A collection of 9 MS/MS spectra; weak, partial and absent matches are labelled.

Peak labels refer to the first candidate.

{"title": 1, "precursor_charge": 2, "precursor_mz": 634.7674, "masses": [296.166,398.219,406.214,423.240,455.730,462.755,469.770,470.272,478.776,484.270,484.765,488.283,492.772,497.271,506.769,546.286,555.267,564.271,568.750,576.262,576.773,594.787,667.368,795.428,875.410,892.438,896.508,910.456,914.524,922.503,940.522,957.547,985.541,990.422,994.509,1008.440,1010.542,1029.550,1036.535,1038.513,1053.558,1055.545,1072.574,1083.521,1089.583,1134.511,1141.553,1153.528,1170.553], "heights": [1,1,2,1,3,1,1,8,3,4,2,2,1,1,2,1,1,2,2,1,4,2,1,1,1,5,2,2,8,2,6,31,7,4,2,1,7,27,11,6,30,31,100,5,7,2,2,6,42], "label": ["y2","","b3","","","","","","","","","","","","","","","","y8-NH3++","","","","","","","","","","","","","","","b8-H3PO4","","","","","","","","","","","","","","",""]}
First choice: DQR[Label:13C(6)]S[Phospho]AS[Phospho]R[Label:13C(6)]DR[Label:13C(6)], probability 60%

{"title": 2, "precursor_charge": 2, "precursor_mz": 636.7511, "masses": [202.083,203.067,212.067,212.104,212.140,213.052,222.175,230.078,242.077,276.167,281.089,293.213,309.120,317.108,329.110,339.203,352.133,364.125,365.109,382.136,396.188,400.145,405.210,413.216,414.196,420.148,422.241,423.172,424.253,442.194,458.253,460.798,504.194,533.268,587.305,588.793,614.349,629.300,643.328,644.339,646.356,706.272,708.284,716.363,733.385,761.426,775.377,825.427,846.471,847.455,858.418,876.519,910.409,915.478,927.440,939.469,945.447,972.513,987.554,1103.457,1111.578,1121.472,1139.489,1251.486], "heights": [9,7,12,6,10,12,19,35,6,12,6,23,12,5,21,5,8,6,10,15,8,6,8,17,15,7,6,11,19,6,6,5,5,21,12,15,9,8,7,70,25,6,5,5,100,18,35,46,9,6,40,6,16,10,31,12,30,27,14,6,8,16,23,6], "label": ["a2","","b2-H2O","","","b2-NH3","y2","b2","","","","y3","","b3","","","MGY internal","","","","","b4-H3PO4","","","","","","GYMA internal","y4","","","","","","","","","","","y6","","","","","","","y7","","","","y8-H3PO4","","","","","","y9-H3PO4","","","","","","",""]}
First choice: DNST[Phospho]MGYMAAK[Label:2H(4)], probability 90%; or DNS[Phospho]TMGYMAAK[Label:2H(4)], probability 10%
Share of listed intensity explained: 33%
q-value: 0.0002

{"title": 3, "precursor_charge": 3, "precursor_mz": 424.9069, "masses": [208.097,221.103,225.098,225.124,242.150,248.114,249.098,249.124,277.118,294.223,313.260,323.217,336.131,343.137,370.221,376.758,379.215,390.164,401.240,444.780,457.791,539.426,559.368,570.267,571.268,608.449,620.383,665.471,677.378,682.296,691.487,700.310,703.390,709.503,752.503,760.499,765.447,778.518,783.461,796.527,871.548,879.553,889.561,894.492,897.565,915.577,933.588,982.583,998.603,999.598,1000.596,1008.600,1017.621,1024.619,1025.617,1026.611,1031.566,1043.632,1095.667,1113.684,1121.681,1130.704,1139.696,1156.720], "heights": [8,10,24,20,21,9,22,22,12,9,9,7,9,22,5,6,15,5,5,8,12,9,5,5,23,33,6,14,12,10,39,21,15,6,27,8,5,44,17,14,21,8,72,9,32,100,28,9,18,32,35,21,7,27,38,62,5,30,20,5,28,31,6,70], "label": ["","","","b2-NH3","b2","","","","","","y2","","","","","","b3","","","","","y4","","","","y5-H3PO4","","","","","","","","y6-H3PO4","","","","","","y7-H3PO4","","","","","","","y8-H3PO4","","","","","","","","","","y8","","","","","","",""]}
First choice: LQHSTS[Phospho]ILR[Label:13C(6)]K[Label:2H(4)], probability 80%; or LQHST[Phospho]SILR[Label:13C(6)]K[Label:2H(4)], probability 10%; or LQHS[Phospho]TSILR[Label:13C(6)]K[Label:2H(4)], probability 10%

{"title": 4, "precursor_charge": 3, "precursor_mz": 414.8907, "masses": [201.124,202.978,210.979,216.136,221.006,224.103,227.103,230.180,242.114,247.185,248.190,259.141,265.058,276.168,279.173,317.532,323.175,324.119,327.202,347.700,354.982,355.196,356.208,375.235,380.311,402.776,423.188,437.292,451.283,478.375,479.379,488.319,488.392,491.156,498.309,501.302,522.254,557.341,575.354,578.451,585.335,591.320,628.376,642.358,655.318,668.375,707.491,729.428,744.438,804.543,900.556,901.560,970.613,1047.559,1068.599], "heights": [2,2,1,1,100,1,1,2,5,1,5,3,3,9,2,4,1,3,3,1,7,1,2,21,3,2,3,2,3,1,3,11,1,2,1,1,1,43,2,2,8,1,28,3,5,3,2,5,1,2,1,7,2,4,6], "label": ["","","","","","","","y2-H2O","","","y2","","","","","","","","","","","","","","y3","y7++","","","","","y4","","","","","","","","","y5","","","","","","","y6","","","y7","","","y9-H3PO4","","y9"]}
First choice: SSPS[Phospho]PEVVK[Label:2H(4)]PK[Label:2H(4)], probability 80%; or SS[Phospho]PSPEVVK[Label:2H(4)]PK[Label:2H(4)], probability 5%

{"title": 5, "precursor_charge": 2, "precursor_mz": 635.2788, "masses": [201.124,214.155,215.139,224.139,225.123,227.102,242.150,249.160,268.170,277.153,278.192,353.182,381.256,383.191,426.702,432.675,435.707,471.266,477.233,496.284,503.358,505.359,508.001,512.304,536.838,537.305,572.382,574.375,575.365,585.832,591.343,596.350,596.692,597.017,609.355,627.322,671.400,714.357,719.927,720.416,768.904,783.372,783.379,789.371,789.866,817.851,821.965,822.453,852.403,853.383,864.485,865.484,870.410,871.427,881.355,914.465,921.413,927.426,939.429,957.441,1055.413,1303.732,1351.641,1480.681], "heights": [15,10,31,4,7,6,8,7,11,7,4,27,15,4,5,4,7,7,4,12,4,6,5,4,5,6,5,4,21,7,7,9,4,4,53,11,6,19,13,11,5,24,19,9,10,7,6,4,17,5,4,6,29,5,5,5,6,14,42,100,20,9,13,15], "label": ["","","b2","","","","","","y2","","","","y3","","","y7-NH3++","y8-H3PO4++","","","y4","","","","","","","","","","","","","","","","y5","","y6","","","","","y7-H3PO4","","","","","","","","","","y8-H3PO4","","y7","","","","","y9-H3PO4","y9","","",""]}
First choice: TLSSS[Phospho]SMDLSR[Label:13C(6)], probability 98%
Share of listed intensity explained: 36%
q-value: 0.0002

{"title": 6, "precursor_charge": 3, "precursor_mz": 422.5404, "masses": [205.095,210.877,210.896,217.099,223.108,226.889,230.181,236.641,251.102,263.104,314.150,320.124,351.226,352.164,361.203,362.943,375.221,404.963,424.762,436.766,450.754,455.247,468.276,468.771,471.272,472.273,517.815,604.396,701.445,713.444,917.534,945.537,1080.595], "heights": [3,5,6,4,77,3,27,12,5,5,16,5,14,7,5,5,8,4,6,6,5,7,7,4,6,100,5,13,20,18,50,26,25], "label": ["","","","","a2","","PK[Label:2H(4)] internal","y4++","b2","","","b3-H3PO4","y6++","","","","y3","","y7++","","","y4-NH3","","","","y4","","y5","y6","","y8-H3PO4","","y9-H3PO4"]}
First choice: SYS[Phospho]FPK[Label:2H(4)]PGHR[Label:13C(6)], probability 60%; or S[Phospho]YSFPK[Label:2H(4)]PGHR[Label:13C(6)], probability 40%

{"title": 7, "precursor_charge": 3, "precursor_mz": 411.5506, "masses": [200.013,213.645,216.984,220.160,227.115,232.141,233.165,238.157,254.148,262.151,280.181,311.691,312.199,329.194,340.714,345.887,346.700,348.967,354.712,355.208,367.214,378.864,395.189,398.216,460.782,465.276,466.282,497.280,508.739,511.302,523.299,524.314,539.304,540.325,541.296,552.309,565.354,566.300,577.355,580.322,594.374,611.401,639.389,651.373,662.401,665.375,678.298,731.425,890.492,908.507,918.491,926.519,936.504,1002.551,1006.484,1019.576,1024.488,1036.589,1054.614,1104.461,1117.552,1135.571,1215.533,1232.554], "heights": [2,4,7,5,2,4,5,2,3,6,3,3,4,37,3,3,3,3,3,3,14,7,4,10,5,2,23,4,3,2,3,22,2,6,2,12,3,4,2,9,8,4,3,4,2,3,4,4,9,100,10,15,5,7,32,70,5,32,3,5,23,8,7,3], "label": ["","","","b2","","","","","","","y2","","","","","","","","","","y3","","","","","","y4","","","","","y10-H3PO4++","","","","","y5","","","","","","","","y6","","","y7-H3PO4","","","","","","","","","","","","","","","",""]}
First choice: SK[Label:2H(4)]PSS[Phospho]PVVSEK[Label:2H(4)], probability 75%; or SK[Label:2H(4)]PS[Phospho]SPVVSEK[Label:2H(4)], probability 15%

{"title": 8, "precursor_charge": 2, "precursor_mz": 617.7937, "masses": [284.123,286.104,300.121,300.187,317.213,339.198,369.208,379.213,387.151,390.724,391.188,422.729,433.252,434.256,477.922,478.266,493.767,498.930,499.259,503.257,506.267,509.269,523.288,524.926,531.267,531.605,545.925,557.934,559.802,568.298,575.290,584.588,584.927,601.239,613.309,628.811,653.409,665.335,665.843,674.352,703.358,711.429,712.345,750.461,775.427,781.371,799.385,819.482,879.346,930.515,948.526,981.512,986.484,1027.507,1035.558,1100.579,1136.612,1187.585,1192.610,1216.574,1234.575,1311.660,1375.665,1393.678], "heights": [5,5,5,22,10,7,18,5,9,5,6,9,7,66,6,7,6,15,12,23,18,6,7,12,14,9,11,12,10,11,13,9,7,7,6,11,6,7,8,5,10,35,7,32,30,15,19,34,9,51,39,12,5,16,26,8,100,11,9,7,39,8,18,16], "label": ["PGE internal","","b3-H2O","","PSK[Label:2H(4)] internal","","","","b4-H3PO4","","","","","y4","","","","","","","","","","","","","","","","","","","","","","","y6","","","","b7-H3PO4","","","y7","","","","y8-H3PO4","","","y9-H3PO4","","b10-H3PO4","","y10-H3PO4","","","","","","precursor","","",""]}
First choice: TSES[Phospho]PSK[Label:2H(4)]PGEK[Label:2H(4)], probability 90%; or TS[Phospho]ESPSK[Label:2H(4)]PGEK[Label:2H(4)], probability 5%
Share of listed intensity explained: 29%

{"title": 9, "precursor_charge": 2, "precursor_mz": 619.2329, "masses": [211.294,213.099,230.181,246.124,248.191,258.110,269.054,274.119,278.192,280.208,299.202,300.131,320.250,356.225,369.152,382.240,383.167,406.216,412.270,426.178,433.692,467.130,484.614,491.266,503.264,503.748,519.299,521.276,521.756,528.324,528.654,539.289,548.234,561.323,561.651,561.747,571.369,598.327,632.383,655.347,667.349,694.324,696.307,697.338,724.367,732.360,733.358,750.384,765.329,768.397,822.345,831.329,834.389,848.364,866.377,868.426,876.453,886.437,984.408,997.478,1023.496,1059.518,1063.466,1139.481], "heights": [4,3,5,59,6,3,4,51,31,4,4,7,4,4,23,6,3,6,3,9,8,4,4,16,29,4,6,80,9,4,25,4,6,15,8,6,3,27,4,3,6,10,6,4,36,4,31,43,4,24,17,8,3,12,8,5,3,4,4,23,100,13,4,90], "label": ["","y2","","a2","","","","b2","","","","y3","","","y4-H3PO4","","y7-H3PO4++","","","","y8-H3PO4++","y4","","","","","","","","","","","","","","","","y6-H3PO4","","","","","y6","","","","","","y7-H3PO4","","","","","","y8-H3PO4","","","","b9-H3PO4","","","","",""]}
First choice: SWTS[Phospho]PK[Label:2H(4)]S[Phospho]SGH, probability 90%; or SWTS[Phospho]PK[Label:2H(4)]SS[Phospho]GH, probability 5%
Share of listed intensity explained: 21%

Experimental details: Species of origin: Homo sapiens. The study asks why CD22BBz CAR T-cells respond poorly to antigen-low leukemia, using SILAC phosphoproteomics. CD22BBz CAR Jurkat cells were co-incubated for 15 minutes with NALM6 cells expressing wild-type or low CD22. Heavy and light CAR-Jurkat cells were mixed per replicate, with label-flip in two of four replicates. SDS/TCEP lysis, SP3 digestion with Lys-C/trypsin, TiO2 then Fe-NTA phosphopeptide enrichment, high-pH C18 fractionation into 12 concatenated fractions; SILAC (light/medium/heavy) analysed on Q Exactive HF-X. Proteolytic enzyme: trypsin. Measurements were performed with Q Exactive HF-X as the instrument. Note that fragments of known charge are reported as if singly charged.